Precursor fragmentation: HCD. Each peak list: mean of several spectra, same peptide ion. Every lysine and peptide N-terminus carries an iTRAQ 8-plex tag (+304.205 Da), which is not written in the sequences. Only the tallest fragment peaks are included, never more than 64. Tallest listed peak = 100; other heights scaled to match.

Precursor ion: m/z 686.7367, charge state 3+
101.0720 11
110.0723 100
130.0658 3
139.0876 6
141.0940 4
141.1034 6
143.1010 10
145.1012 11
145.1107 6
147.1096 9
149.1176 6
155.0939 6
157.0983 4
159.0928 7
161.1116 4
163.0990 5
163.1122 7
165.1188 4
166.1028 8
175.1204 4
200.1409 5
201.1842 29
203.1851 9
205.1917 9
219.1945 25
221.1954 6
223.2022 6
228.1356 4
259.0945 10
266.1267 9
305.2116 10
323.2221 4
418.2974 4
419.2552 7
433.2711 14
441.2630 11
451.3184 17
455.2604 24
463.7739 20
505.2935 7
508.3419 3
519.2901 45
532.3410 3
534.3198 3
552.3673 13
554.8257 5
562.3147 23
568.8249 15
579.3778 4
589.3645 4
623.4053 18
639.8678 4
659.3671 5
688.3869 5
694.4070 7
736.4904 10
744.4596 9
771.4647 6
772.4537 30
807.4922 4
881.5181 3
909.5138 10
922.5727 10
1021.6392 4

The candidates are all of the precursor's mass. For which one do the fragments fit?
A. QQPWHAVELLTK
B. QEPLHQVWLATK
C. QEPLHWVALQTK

Answer B: QEPLHQVWLATK. In terms of matched b and y ions, the counts are 3 for A, 14 for B and 8 for C.

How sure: very strong
Ion assignments: 101.0720 Imm-Q, 110.0723 Imm-H, 159.0928 Imm-W, 200.1409 QV-CO internal, 228.1356 QV internal, 266.1267 HQ internal, 305.2116 whole tag, 433.2711 b1, 451.3184 y1, 455.2604 b5 2+, 519.2901 b6 2+, 534.3198 a2, 552.3673 y2, 562.3147 b2, 568.8249 b7 2+, 623.4053 y3, 659.3671 b3, 736.4904 y4, 744.4596 a4, 772.4537 b4, 881.5181 a5, 909.5138 b5, 922.5727 y5, 1021.6392 y6